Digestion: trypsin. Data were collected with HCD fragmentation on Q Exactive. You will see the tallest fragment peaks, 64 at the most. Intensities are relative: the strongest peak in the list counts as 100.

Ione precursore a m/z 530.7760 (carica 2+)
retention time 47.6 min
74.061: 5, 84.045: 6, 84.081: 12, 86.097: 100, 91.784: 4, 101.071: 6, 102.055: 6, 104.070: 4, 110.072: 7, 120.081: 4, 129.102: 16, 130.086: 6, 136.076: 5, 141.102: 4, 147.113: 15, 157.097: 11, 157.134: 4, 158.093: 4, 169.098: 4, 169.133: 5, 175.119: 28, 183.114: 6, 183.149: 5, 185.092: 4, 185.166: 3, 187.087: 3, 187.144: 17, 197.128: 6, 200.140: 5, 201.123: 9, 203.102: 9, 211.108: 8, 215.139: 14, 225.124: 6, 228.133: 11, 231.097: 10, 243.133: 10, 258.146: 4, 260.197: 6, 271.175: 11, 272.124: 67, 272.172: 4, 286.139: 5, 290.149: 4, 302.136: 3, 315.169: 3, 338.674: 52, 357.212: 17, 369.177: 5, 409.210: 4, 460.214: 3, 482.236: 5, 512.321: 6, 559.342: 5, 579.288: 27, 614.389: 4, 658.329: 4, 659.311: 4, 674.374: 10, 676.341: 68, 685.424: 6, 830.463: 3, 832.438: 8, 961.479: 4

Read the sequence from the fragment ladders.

A precursor at m/z 530.7760 with charge 2+ means a neutral mass of 1059.537 Da.

For the y series, read from the C-terminus and start from water plus a proton (19.018):
y1 175.119: +156.101 = R
y? 482.236: +307.117 = a gap (could be C(+57.02) + F, in either order)
y? 579.288: +97.052 = P
y? 676.341: +97.053 = P
y? 961.479: +285.138 = a gap (could be E + R, or V + W, in either order)
What is left from the last y ion to MH+: 99.07 = V

b series read N-terminus first; origin at a proton (1.007):
b? 157.097: +156.090 = a gap (could be R, or G + V, in either order)
b? 272.124: +115.027 = D

Between the cleavages of b 157.097 and y 961.479, by the precursor mass: 57.02 = G
Between the cleavages of b 272.124 and y 676.341, by the precursor mass: 113.09 = L/I

Sequence with mass gaps: VGDLPP<307.117>R. L stands for leucine or isoleucine, which have the same mass.

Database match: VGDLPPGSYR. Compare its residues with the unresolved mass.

The gap of 307.117 is GSY, calculated 307.117.
Total: 1059.535 Da calculated, 1059.537 Da from the precursor.

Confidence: firm
Peak assignments: y1 at 175.119, y4 at 482.236, y5 at 579.288, y5++ at 290.149, y6 at 676.341, y6++ at 338.674, y9 at 961.479, b2 at 157.097, b3 at 272.124, y1-NH3 at 158.093, y6-H2O at 658.329, y6-NH3 at 659.311, a2 at 129.102, int GDL at 286.139, immonium L/I at 86.097, immonium Y at 136.076